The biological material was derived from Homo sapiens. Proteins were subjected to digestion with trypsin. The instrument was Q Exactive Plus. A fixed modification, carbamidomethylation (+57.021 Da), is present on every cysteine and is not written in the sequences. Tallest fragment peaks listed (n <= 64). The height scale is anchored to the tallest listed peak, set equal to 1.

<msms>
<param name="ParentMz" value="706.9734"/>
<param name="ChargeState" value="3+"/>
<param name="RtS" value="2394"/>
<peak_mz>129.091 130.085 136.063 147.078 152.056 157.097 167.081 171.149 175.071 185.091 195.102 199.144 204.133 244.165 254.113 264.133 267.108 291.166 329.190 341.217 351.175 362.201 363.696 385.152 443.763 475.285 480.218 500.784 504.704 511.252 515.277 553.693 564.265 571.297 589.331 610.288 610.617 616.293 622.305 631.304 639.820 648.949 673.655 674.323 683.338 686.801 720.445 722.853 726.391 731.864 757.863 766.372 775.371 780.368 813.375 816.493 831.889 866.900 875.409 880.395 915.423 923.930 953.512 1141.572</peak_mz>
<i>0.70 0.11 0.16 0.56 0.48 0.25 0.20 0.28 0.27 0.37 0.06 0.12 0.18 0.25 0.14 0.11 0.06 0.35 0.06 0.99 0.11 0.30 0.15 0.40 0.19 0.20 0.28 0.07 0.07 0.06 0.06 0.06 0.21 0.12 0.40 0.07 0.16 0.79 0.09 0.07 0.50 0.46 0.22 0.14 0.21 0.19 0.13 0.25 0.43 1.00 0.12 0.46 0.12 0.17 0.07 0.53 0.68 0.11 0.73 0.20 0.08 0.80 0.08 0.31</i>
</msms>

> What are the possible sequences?
SSPSMS[Phospho]PSHGMNIHNLASGK (95%)

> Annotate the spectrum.
y14++ (731.864) | y18-H3PO4++ (923.930) | y17-H3PO4++ (875.409) | y16-H3PO4++ (831.889) | a2 (147.078) | y12++ (639.820) | y18+++ (648.949) | y15-H3PO4++ (766.372) | y7 (726.391) | y6 (589.331) | int SP (185.091) | y3 (291.166) | y11 (1141.572) | y4 (362.201) | b2 (175.071) | y14-H2O++ (722.853) | int SP-CO (157.097) | y13++ (683.338) | int SP-H2O (167.081) | y5 (475.285) | y2 (204.133) | y7++ (363.696) | precursor-H3PO4+++ (674.323) | b3-H2O (254.113) | y11++ (571.297) | y1-NH3 (130.085) | y9 (953.512) | y12-NH3++ (631.304)